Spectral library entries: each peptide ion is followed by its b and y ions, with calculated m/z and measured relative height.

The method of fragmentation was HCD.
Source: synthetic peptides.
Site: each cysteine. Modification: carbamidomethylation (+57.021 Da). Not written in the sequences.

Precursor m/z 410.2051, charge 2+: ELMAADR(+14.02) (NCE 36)
189.135 ... 100 = y1
243.134 ... 10 = b2
304.162 ... 14 = y2
375.199 ... 40 = y3
446.236 ... 84 = y4
577.276 ... 55 = y5
690.360 ... 2 = y6

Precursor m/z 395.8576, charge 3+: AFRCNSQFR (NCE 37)
175.119 ... 100 = y1
219.113 ... 8 = b2
322.187 ... 82 = y2
368.663 ... 3 = b6(2+)
375.214 ... 23 = b3
450.246 ... 35 = y3
484.230 ... 25 = y7(2+)
535.245 ... 17 = b4
537.278 ... 34 = y4
557.764 ... 21 = y8(2+)
649.287 ... 19 = b5
651.321 ... 10 = y5
736.320 ... 5 = b6
811.352 ... 19 = y6

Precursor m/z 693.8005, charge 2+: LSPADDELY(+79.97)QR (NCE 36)
175.119 ... 25 = y1
201.123 ... 11 = b2
303.178 ... 14 = y2
546.207 ... 41 = y3
593.742 ... 63 = y9(2+)
637.258 ... 6 = y10(2+)
659.291 ... 47 = y4
788.334 ... 22 = y5
903.361 ... 56 = y6
1018.388 ... 100 = y7
1084.423 ... 3 = b9
1089.425 ... 93 = y8
1186.478 ... 26 = y9
1273.510 ... 1 = y10

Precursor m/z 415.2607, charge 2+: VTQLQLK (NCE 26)
147.113 ... 8 = y1
201.123 ... 32 = b2
260.197 ... 12 = y2
315.203 ... 3 = y5(2+)
329.182 ... 3 = b3
365.727 ... 16 = y6(2+)
388.255 ... 13 = y3
442.266 ... 1 = b4
501.340 ... 42 = y4
629.398 ... 85 = y5
730.446 ... 100 = y6

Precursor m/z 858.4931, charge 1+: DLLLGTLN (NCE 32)
133.061 ... 9 = y1
229.118 ... 100 = b2
246.145 ... 19 = y2
342.202 ... 98 = b3
404.214 ... 5 = y4
455.286 ... 13 = b4
512.308 ... 7 = b5
517.298 ... 7 = y5
613.356 ... 8 = b6

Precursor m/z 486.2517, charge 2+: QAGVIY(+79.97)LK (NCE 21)
147.113 ... 5 = y1
200.103 ... 14 = b2
257.124 ... 2 = b3
260.197 ... 9 = y2
308.659 ... 3 = y4(2+)
356.193 ... 5 = b4
358.193 ... 3 = y5(2+)
386.704 ... 7 = y6(2+)
503.227 ... 46 = y3
616.311 ... 100 = y4
715.379 ... 4 = y5
772.400 ... 32 = y6
843.438 ... 4 = y7

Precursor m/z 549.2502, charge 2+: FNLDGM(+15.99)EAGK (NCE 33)
147.113 ... 6 = y1
204.134 ... 23 = y2
262.119 ... 100 = b2
275.171 ... 27 = y3
375.203 ... 4 = b3
404.214 ... 17 = y4
418.695 ... 1 = y8(2+)
551.249 ... 6 = y5
608.271 ... 62 = y6
723.298 ... 81 = y7
836.382 ... 64 = y8
950.425 ... 18 = y9

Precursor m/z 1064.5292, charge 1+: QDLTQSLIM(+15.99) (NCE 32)
166.053 ... 67 = y1
244.093 ... 74 = b2
279.137 ... 65 = y2
357.177 ... 100 = b3
458.225 ... 96 = b4
586.283 ... 29 = b5
673.315 ... 51 = b6
786.399 ... 41 = b7
899.483 ... 19 = b8

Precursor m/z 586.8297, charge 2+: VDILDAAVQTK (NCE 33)
147.113 ... 3 = y1
215.103 ... 42 = b2
248.160 ... 13 = y2
328.187 ... 41 = b3
376.219 ... 25 = y3
441.271 ... 2 = b4
475.287 ... 21 = y4
546.325 ... 22 = y5
617.362 ... 39 = y6
698.372 ... 3 = b7
732.389 ... 100 = y7
845.473 ... 76 = y8
958.557 ... 21 = y9
1073.584 ... 18 = y10

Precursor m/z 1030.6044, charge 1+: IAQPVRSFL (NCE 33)
185.128 ... 5 = b2
313.187 ... 15 = b3
410.240 ... 5 = b4
509.308 ... 5 = b5
522.303 ... 8 = y4
665.409 ... 31 = b6
718.425 ... 22 = y6
752.441 ... 13 = b7
899.510 ... 8 = b8
917.520 ... 100 = y8

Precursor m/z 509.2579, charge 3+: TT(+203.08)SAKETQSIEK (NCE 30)
147.113 ... 32 = y1
276.155 ... 42 = y2
389.239 ... 8 = y3
476.271 ... 16 = y4
481.761 ... 17 = y8(2+)
517.280 ... 17 = y9(2+)
560.796 ... 100 = y10(2+)
604.330 ... 9 = y5
705.378 ... 28 = y6
834.420 ... 59 = y7
962.515 ... 38 = y8
1033.552 ... 19 = y9
1120.584 ... 49 = y10

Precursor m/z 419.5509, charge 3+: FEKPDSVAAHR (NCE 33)
156.593 ... 6 = y2(2+)
175.119 ... 31 = y1
192.111 ... 8 = y3(2+)
227.630 ... 12 = y4(2+)
277.118 ... 8 = b2
277.164 ... 1 = y5(2+)
309.150 ... 1 = b5(2+)
312.178 ... 18 = y2
352.666 ... 2 = b6(2+)
378.193 ... 3 = y7(2+)
383.215 ... 40 = y3
405.213 ... 2 = b3
426.720 ... 14 = y8(2+)
454.252 ... 100 = y4
490.767 ... 8 = y9(2+)
553.320 ... 7 = y5
617.293 ... 2 = b5
640.353 ... 16 = y6
704.325 ... 14 = b6
755.379 ... 11 = y7
803.393 ... 3 = b7
852.432 ... 22 = y8

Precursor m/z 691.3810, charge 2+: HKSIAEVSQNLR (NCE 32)
175.119 ... 7 = y1
266.161 ... 38 = b2
288.203 ... 1 = y2
353.193 ... 6 = b3
466.277 ... 4 = b4
530.305 ... 2 = y4
537.314 ... 3 = b5
617.337 ... 8 = y5
622.852 ... 16 = y11(2+)
666.357 ... 3 = b6
716.405 ... 10 = y6
765.425 ... 2 = b7
845.448 ... 11 = y7
916.485 ... 25 = y8
1029.569 ... 18 = y9
1116.601 ... 100 = y10
1244.696 ... 9 = y11

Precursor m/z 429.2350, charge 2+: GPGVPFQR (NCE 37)
155.081 ... 37 = b2
175.119 ... 17 = y1
212.103 ... 48 = b3
274.153 ... 3 = y4(2+)
303.178 ... 5 = y2
311.171 ... 3 = b4
450.246 ... 6 = y3
547.299 ... 100 = y4
646.367 ... 3 = y5
703.389 ... 16 = y6